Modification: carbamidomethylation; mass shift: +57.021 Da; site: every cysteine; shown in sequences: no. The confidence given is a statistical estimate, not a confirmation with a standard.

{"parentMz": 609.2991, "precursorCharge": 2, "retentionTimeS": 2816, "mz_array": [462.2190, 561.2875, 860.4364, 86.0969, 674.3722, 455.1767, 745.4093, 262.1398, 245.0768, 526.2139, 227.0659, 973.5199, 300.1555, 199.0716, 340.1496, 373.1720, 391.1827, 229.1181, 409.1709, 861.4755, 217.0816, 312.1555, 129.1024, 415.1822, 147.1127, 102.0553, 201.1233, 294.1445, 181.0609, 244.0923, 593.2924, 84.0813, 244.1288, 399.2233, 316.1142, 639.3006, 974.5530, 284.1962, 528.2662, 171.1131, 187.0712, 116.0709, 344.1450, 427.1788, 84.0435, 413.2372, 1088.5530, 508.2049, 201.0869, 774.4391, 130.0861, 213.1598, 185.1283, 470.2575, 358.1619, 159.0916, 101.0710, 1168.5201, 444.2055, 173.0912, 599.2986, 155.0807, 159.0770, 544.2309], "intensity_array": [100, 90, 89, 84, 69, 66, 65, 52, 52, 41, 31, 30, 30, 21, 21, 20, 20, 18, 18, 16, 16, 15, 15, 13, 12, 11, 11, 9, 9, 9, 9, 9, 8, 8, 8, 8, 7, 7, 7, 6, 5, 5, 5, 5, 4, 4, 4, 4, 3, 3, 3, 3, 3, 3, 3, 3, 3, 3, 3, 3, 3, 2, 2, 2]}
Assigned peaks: 84.0435 (immonium E-H2O); 84.0813 (immonium K-NH3); 86.0969 (immonium L/I); 102.0553 (a1); 129.1024 (y1-H2O); 130.0861 (y1-NH3); 147.1127 (y1); 159.0770 (internal DA-CO); 171.1131 (internal VA); 173.0912 (internal AE-CO); 185.1283 (internal AL); 187.0712 (internal DA); 201.0869 (internal AE); 201.1233 (internal DL-CO); 213.1598 (internal LV); 217.0816 (a2); 227.0659 (b2-H2O); 229.1181 (internal DL); 244.1288 (y2-H2O); 245.0768 (b2); 262.1398 (y2); 284.1962 (internal ALV); 300.1555 (internal LDA); 316.1142 (internal AED); 340.1496 (b3-H2O); 344.1450 (internal DLD); 358.1619 (b3); 373.1720 (y3-H2O); 391.1827 (y3); 399.2233 (internal DALV); 413.2372 (internal LDAL); 415.1822 (internal DLDA); 444.2055 (y4-H2O); 455.1767 (b4-H2O); 462.2190 (y4); 526.2139 (b5-H2O); 544.2309 (b5); 561.2875 (y5); 639.3006 (b6-H2O); 674.3722 (y6); 745.4093 (y7); 860.4364 (y8); 973.5199 (y9); 1088.5530 (y10)
Putative IDs:
#1 EDLDALVAEDK (confidence 0.99)
Elemental formula: C51H84N12O22; Calculated monoisotopic mass: 1216.5823 Da; Mass error: +1.1 ppm; Bonds covered: 10 of 10; Organism: Sordaria macrospora; Stretches of unproven order: none

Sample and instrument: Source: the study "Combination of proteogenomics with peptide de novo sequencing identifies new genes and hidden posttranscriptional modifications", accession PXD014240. The sample was taken from Sordaria macrospora. Enzyme used for proteolysis: trypsin.